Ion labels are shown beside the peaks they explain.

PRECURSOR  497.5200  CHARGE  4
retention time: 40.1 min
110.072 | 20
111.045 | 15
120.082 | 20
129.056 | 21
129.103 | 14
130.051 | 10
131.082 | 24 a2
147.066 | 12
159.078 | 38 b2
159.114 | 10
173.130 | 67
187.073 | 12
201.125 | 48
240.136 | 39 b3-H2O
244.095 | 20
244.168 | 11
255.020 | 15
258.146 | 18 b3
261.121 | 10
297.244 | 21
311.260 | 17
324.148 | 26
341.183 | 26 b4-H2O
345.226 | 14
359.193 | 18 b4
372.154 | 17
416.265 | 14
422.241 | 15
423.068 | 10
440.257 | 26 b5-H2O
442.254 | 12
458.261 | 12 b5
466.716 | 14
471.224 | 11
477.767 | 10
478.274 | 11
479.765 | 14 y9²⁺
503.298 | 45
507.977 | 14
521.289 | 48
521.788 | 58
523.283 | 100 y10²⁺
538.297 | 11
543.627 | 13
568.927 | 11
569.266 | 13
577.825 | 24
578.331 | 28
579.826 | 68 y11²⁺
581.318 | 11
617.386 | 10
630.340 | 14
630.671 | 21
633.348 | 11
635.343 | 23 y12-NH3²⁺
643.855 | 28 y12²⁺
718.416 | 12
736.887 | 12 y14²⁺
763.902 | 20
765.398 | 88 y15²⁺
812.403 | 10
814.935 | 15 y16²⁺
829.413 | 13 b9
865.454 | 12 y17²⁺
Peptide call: ASVTVGGEQISAIGRGIC(+57.02)VL [very likely, 90%]
Calculated mass: 1986.0568 Da | Mass error: -3.0 ppm | Explained intensity: 40% | Protein match: D-aminoacyl-tRNA deacylase 1 (DTD1, Q8TEA8) | Position in protein: 11-30 | Species: Homo sapiens | Measured neutral mass: 1986.051 Da | Order taken from the database: A1-S2, G7-E8, A12-L20

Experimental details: Taxon: Homo sapiens. Fragment ions were generated by HCD.